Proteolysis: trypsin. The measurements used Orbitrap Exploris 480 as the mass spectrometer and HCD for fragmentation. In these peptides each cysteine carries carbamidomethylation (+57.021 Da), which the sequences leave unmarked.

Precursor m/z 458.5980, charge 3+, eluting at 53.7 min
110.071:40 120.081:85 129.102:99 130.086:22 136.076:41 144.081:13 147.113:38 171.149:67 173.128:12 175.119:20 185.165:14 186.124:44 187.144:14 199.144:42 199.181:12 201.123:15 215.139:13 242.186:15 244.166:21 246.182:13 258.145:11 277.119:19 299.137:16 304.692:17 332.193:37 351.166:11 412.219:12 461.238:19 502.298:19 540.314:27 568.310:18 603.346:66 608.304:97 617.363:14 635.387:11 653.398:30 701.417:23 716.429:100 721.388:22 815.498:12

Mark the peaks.
y1+ +K at 147.113; y3+ +GQ at 332.193; y4+ +E at 461.238; y5+ +F at 608.304; y6+ +I at 721.388; b2+ +LK at 242.186; b5+ +SPN at 540.314; b6+ +L at 653.398; y1-H2O+ at 129.102; y1-NH3+ at 130.086; y2-NH3+ at 258.145; b6-H2O+ at 635.387; internal SPN at 299.137; internal SPNL at 412.219; imm F at 120.081

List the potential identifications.
LKSPNLIFEGQK
How sure: 0.99
Alternatives: none

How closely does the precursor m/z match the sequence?
With a calculated m/z of 458.5978, the error comes to +0.5 ppm.

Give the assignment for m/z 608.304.
For m/z 608.304, the assignment is y5+: the last 5 residues (FEGQK), charge 1+.

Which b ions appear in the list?
b2, b5 and b6.